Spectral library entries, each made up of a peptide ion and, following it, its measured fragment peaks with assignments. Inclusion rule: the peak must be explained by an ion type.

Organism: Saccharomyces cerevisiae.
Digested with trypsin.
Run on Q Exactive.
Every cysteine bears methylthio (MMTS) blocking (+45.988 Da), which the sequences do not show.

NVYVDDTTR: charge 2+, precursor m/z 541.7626
87.056 | 7.9 (a1)
88.040 | 12.9 (imm. D)
136.075 | 64.6 (imm. Y)
175.119 | 29.7 (y1)
186.123 | 100.0 (a2)
214.118 | 27.8 (b2)
476.251 | 4.3 (b4)
492.240 | 20.1 (y4)
607.269 | 21.2 (y5)
706.334 | 39.1 (y6)
869.398 | 84.3 (y7)
Est. probability: 90%